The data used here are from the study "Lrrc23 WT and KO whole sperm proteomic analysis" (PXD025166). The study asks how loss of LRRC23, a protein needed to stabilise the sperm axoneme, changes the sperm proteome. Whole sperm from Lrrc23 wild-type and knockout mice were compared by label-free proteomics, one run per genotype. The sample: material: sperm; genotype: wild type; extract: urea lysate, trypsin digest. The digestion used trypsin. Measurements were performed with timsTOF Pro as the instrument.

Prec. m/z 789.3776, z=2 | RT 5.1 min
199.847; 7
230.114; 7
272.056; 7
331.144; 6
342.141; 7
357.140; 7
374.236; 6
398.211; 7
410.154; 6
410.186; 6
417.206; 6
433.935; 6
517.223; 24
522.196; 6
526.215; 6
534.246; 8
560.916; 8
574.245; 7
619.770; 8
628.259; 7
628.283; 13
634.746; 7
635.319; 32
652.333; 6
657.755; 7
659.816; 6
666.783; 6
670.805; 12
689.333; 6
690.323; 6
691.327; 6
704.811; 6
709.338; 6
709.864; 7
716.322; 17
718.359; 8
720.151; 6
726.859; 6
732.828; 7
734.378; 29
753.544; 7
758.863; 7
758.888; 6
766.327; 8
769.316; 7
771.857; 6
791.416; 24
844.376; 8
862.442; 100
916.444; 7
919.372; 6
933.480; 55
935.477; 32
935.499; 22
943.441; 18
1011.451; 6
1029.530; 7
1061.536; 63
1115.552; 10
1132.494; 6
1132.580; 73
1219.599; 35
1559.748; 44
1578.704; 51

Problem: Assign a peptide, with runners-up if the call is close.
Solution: AASESAQAQVC(+57.02)TNIK
Match confidence: 0.99

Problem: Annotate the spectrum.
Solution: 374.236 [y3] | 635.319 [y5] | 734.378 [y6] | 862.442 [y7] | 933.480 [y8] | 1061.536 [y9] | 1132.580 [y10] | 1219.599 [y11] | 718.359 [y13++] | 230.114 [b3] | 517.223 [b6] | 716.322 [b8] | 844.376 [b9] | 943.441 [b10] | 916.444 [y8-NH3] | 1115.552 [y10-NH3] | 709.338 [y13-H2O++] | 628.259 [b7-NH3]

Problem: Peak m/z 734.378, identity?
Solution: That peak, m/z 734.378, is y6: the last 6 residues (VCTNIK), charge 1+.